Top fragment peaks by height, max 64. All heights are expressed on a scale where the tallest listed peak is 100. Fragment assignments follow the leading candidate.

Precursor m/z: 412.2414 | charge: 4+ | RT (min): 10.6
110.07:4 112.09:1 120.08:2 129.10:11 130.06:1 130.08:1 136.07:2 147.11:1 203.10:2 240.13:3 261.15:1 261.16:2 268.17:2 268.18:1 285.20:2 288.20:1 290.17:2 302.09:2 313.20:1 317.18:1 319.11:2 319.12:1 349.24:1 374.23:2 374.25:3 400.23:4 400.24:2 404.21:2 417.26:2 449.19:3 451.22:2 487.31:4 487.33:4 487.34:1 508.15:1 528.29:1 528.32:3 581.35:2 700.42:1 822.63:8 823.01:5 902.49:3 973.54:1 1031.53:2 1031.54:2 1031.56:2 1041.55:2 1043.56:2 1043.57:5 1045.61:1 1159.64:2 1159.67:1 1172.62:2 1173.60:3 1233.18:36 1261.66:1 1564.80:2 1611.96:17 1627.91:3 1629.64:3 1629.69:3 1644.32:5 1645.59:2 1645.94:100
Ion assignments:
- y1, 147.11
- y2, 261.16
- y3, 374.25
- y4, 487.33
- b2, 285.20
- b3, 400.23
- b4, 528.32
- b6, 700.42
- b8, 902.49
- b9, 1031.53
- b10, 1159.64
- y1-H2O, 129.10
- b2-NH3, 268.17
- b5-H2O, 581.35
- precursor, 1645.94
- imm(R-NH3), 112.09
Possible peptides: {"RKDKATCVEKILNK": "90%"}
PTMs: none | Elemental formula: C70H128N22O21S | Monoisotopic mass: 1644.9345 Da | Error: +1.2 ppm | Protein match: Serotransferrin (TF, Q29443) | Location: 616-629 | Protein's organism: Bos taurus | Neutral mass: 1644.936 Da | Residues whose order the peaks leave open: R1-K2, A5-T6, C7-V8

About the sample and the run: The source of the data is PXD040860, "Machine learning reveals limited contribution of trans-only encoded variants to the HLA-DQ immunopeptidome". The biological material was derived from Homo sapiens. No protease was used to prepare these peptides. Spectrometer: TripleTOF 5600.